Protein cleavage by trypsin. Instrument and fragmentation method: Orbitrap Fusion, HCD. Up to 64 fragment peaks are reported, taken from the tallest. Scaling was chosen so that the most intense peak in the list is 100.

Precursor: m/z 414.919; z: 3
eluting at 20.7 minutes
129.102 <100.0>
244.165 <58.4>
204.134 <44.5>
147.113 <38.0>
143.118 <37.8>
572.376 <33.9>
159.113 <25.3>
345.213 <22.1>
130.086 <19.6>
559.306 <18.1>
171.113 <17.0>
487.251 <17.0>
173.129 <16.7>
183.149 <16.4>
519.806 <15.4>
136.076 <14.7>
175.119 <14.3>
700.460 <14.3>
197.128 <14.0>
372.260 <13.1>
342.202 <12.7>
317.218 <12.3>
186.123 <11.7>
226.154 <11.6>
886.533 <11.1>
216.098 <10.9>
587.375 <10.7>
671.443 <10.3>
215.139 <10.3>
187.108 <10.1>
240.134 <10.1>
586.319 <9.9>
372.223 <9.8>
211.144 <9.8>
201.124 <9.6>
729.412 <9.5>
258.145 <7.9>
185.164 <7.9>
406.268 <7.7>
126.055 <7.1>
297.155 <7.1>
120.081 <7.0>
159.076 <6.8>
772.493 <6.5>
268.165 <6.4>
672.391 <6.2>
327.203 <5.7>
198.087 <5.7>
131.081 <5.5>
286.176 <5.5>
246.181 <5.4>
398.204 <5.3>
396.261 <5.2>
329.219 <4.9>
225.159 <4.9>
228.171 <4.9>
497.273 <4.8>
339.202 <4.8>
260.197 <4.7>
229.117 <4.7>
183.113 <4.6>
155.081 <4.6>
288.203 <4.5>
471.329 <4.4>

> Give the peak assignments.
mz,ion
147.113,y1
244.165,y2
372.260,y3
471.329,y4
572.376,y5
671.443,y6
772.493,y7
886.533,y8
171.113,b2
258.145,b3
129.102,y1-H2O
130.086,y1-NH3
226.154,y2-H2O
240.134,b3-H2O
339.202,b4-H2O
143.118,a2
329.219,int. TVK

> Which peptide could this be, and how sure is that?
VASVNTVTVKPK
Assignment confidence: 99%
Not ruled out: none close

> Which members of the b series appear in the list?
b2 and b3.

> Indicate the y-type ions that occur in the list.
y1, y2, y3, y4, y5, y6, y7 and y8.

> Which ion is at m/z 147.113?
m/z 147.113 is assigned as y1, that is, the last residue (K), charge 1+.